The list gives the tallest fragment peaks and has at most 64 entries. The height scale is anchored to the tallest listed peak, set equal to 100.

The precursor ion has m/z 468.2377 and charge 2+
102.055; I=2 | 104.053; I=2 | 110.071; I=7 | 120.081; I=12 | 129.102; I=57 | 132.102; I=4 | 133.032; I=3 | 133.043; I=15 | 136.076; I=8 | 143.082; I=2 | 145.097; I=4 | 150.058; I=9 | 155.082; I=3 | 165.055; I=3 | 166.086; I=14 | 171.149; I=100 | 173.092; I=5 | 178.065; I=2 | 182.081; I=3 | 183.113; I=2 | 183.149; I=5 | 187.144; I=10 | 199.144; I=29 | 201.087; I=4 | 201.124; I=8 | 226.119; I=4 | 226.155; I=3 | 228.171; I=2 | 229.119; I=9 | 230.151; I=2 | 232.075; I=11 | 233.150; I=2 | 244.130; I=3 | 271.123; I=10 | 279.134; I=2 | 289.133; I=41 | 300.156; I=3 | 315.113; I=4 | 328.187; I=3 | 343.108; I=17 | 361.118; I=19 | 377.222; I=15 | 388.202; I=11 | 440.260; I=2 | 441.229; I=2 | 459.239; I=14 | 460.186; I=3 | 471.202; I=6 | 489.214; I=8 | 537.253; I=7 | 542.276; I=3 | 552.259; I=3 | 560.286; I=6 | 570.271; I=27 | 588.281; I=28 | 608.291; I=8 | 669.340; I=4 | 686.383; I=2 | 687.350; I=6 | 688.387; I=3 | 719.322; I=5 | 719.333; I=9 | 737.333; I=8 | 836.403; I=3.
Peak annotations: {"102.055": "imm. E", "104.053": "imm. M", "133.043": "imm. C(cam)", "150.058": "y1", "171.149": "a2", "199.144": "b2", "300.156": "int VEA", "328.187": "b3", "343.108": "int EAC(cam)-H2O", "361.118": "int EAC(cam)", "377.222": "y3", "388.202": "int C(cam)KV", "459.239": "int AC(cam)KV", "460.186": "int VEAC(cam)", "489.214": "int EAC(cam)K", "537.253": "y4", "608.291": "y5", "669.340": "b6-H2O", "687.350": "b6", "719.322": "y6-H2O", "737.333": "y6", "836.403": "y7"}
Best candidate: VVEAC(cam)KVM [very high]
Modified residues: carbamidomethylation on C5
Theoretical neutral mass: 934.4616 Da
Precursor mass error: -0.8 ppm
Intensity explained: 46%
Cleavages seen: 7 of 7
Organism: Caenorhabditis elegans
Measured neutral mass: 934.461 Da
Cleavage: one end was not made by the enzyme

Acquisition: The material is from Caenorhabditis elegans. Sample conditions: strain: syp-4::ha(ie29); gfp::cosa-1(meIs8); genotype: HA-tagged SYP-4, GFP-tagged COSA-1; material: meiotic nuclei from germline; time: young adult (48 hours after L1); medium: peptone-enriched nematode growth medium with E. coli OP50; treatment: bait: anti-HA antibody (SYP-4::HA); extract: anti-HA immunoprecipitation, in-gel digestion. Protease for the digest: chymotrypsin.